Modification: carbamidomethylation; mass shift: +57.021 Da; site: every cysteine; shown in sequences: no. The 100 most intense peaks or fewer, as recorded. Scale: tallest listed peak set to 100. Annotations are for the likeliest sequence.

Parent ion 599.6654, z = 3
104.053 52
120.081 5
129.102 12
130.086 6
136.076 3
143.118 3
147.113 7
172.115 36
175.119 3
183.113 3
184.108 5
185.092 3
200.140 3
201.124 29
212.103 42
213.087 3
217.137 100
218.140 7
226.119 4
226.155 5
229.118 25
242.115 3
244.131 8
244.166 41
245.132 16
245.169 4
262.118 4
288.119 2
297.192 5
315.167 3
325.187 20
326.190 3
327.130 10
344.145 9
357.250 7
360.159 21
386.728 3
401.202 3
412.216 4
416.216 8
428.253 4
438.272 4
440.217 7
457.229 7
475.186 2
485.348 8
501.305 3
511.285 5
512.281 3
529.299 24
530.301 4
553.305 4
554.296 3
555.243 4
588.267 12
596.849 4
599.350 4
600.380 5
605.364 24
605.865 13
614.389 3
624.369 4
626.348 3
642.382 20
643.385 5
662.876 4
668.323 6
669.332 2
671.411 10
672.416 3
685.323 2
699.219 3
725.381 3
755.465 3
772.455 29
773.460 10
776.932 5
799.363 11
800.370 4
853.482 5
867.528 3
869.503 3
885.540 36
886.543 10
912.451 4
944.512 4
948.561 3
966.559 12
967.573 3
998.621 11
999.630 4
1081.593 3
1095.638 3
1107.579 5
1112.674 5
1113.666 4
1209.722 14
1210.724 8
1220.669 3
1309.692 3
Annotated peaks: 147.113 = y1+ +K | 244.166 = y2+ +P | 357.250 = y3+ +L | 485.348 = y4+ +K | 671.411 = y6+ +AD | 772.455 = y7+ +T | 386.728 = y7++ | 885.540 = y8+ +L | 998.621 = y9+ +I | 1112.674 = y10+ +N | 1209.722 = y11+ +P | 605.364 = y11++ | 662.876 = y12++ +D | 776.932 = y14++ +N(+0.98)L | 245.132 = b2+ +ML | 360.159 = b3+ +N(+0.98) | 588.267 = b5+ +LD | 685.323 = b6+ +P | 799.363 = b7+ +N | 912.451 = b8+ +I | 129.102 = y1-H2O+ | 130.086 = y1-NH3+ | 226.155 = y2-H2O+ | 867.528 = y8-H2O+ | 1095.638 = y10-NH3+ | 596.849 = y11-NH3++ | 217.137 = a2+ | 184.108 = internal PN-CO | 185.092 = internal DP-CO | 201.124 = internal LN(+0.98)-CO | 212.103 = internal PN | 213.087 = internal DP | 229.118 = internal LN(+0.98) | 244.131 = internal DK | 288.119 = internal TAD | 315.167 = internal ADK | 325.187 = internal PNI | 327.130 = internal DPN | 344.145 = internal N(+0.98)LD | 401.202 = internal LTAD | 416.216 = internal TADK | 428.253 = internal ADKL | 438.272 = internal PNIL | 440.217 = internal LDPN | 457.229 = internal LN(+0.98)LD | 104.053 = M immonium | 218.140 = a2+ M+1 | 245.169 = y2+ M+1 | 326.190 = internal PNI M+1 | 605.865 = y11++ M+1 | 672.416 = y6+ M+1 | 773.460 = y7+ M+1 | 800.370 = b7+ M+1 | 886.543 = y8+ M+1 | 999.630 = y9+ M+1 | 1210.724 = y11+ M+1
Proposed sequence: MLN(+0.98)LDPNILTADKLPK
Probability correct: 99%
Elemental formula: C80H137N19O25S | Calculated mass: 1795.9754 Da | Precursor error: -0.6 ppm | Share of listed intensity explained: 75% | Backbone bonds with an ion: 13 of 15 | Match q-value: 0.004

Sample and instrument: Sample details: organism: Blastocrithidia nonstop; strain: p57; material: cells; extract: tryptic peptides (FASP). The peptides result from digestion with trypsin. The fragmentation method was HCD, and the measurements were made on LTQ Orbitrap Elite.